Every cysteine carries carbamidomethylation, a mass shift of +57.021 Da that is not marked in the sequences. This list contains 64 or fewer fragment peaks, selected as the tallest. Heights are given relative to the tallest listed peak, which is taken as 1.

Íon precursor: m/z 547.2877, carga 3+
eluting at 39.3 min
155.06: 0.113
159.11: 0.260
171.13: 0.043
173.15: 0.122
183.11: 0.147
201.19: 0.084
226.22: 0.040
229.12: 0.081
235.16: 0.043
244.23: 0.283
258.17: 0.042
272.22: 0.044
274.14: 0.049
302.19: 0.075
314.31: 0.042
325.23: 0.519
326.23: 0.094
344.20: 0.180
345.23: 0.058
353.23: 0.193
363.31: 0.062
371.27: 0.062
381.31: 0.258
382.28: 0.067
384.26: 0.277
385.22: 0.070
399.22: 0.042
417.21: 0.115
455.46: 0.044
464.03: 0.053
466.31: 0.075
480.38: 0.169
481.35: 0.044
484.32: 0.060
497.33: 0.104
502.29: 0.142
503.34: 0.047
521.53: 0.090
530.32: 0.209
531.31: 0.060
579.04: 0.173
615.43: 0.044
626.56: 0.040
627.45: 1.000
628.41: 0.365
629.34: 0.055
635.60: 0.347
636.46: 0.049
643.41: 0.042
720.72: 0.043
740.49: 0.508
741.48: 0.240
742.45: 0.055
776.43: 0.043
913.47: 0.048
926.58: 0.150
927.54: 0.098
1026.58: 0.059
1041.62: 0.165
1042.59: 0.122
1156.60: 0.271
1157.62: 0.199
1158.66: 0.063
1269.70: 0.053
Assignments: 244.23 = y2+, 381.31 = y3+, 480.38 = y4+, 627.45 = y5+, 314.31 = y5++, 740.49 = y6+, 926.58 = y7+, 464.03 = y7++, 1041.62 = y8+, 521.53 = y8++, 1156.60 = y9+, 579.04 = y9++, 1269.70 = y10+, 635.60 = y10++, 720.72 = y12++, 201.19 = b2+, 258.17 = b3+, 371.27 = b4+, 484.32 = b5+, 226.22 = y2-H2O+, 363.31 = y3-H2O+, 626.56 = y10-H2O++, 183.11 = b2-H2O+, 353.23 = b4-H2O+, 466.31 = b5-H2O+, 173.15 = a2+, 159.11 = W immonium, 382.28 = y3+ 13C, 481.35 = y4+ 13C, 628.41 = y5+ 13C, 741.48 = y6+ 13C, 927.54 = y7+ 13C, 1042.59 = y8+ 13C, 1157.62 = y9+ 13C
Candidate sequences: {"EAGIIDDWIFVHPK": "99%"}
Mods: none; Formula: C78H114N18O21; Intensity explained: 67%; Backbone bonds with an ion: 11 of 13; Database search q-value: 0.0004; Neutral mass: 1638.841 Da

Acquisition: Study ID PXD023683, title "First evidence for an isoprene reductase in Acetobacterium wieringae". Pooled cell aggregates bead-beaten, 30 kDa filter washed, FASP with DTT/iodoacetamide and trypsin; nanoLC C18 30 min gradient, Orbitrap Fusion Lumos positive ESI data-dependent acquisition, label-free. Recorded for this sample: organism: enrichment culture (Acetobacterium wieringae and Comamonas sp.); material: cells; medium: H2/bicarbonate minimal medium; treatment: isoprene; time: 10 days. The proteins had been digested by trypsin. For these measurements the instrument was Orbitrap Fusion Lumos and fragmentation was done by HCD. Fragments were measured at unit resolution, so match them within 0.5 m/z.